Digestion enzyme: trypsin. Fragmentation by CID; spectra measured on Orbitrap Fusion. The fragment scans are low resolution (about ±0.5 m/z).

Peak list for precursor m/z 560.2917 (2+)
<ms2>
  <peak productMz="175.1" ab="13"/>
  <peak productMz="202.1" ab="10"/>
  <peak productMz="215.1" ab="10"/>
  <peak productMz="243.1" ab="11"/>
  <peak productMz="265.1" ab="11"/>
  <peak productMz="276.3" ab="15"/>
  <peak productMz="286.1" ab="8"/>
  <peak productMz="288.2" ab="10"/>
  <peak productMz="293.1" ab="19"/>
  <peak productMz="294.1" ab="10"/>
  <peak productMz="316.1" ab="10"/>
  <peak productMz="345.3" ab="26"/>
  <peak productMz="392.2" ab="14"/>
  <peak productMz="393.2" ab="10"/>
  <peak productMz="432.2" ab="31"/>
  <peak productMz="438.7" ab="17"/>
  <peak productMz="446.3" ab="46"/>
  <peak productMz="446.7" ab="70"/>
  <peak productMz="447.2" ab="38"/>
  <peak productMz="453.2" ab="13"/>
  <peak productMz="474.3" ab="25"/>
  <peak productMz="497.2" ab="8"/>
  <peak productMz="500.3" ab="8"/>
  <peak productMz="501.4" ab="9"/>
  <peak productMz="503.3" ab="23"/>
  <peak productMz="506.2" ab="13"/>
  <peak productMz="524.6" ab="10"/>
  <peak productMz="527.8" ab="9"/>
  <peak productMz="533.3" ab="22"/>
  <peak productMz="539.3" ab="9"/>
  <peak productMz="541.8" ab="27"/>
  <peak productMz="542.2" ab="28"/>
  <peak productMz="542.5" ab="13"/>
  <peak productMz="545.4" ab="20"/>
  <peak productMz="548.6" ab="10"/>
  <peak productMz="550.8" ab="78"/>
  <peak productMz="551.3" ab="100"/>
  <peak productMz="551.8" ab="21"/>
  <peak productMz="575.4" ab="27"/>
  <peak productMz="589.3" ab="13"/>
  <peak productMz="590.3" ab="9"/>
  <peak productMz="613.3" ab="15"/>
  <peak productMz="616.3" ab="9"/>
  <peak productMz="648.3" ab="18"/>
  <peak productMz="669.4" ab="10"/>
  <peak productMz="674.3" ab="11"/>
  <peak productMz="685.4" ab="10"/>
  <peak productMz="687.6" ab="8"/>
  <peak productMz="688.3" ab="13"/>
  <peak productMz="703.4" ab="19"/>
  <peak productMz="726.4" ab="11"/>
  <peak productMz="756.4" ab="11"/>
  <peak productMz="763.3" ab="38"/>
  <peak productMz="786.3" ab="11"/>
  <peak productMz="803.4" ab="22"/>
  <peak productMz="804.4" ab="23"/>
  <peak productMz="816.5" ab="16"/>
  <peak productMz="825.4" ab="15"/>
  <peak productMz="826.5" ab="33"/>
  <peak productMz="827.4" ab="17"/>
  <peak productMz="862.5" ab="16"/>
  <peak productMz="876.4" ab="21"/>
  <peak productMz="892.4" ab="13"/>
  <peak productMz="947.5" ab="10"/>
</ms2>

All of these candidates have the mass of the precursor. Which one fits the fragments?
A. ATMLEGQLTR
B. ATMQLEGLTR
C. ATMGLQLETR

Selected: B, ATMQLEGLTR. Compare the matched b and y ions: 7 for A, 13 for B and 6 for C.

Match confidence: 99%
Peak assignments:
m/z 175.1: y1
m/z 276.3: y2 or a3
m/z 286.1: b3-H2O
m/z 288.2: y5++
m/z 432.2: b4
m/z 446.3: y4
m/z 474.3: y8++
m/z 545.4: b5
m/z 551.3: parent-H2O++
m/z 575.4: y5
m/z 674.3: b6
m/z 688.3: y6
m/z 816.5: y7
m/z 826.5: b8-H2O
m/z 947.5: y8